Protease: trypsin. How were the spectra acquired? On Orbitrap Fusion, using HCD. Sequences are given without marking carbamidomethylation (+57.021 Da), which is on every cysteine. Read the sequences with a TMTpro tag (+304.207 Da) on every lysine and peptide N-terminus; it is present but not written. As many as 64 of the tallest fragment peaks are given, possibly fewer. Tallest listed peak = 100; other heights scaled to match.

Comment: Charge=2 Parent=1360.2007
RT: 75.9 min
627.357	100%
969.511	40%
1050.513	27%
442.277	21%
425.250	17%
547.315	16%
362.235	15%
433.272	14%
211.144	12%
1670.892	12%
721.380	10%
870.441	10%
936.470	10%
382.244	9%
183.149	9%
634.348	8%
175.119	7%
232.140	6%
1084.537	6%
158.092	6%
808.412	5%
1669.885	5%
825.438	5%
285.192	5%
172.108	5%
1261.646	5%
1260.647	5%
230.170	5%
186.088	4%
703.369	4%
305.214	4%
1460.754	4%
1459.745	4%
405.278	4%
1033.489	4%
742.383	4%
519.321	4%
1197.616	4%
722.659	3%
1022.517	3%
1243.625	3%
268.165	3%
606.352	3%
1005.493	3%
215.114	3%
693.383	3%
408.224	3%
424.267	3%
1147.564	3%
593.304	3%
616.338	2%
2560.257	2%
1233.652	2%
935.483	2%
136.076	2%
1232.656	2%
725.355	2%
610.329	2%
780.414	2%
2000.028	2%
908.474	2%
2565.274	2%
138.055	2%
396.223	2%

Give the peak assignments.
m/z 627.357: y6
m/z 969.511: y10
m/z 1050.513: b8
m/z 442.277: y4
m/z 425.250: y4-NH3
m/z 547.315: b3
m/z 362.235: b1
m/z 433.272: b2
m/z 211.144: int(PL)
m/z 721.380: b5
m/z 870.441: y9
m/z 936.470: b7
m/z 183.149: int(PL-CO)
m/z 634.348: b4
m/z 175.119: y1
m/z 232.140: y2
m/z 1084.537: y11
m/z 158.092: y1-NH3
m/z 808.412: b6
m/z 1669.885: y16
m/z 1261.646: b10 13C
m/z 1260.647: b10
m/z 186.088: int(AN)
m/z 703.369: b5-H2O
m/z 305.214: intact tag
m/z 1460.754: y14 13C
m/z 1459.745: y14
m/z 405.278: a2
m/z 1033.489: b8-NH3
m/z 742.383: y7
m/z 519.321: a3
m/z 1197.616: y12
m/z 1022.517: a8
m/z 1243.625: b10-NH3
m/z 268.165: int(PLG)
m/z 606.352: a4
m/z 215.114: y2-NH3
m/z 693.383: a5
m/z 424.267: y4-H2O
m/z 1147.564: b9
m/z 616.338: b4-H2O
m/z 1233.652: a10 13C
m/z 136.076: immonium Y
m/z 1232.656: a10
m/z 725.355: y7-NH3
m/z 610.329: y6-NH3
m/z 780.414: a6
m/z 908.474: a7
m/z 396.223: int(GQPL)

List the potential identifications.
GANSSSQNPLVYLDVGADGQPLGR (confident, 99%)

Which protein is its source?
Peptidyl-prolyl cis-trans isomerase F, mitochondrial (Ppif, P29117), residues 37 to 60.

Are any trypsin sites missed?
No missed cleavages.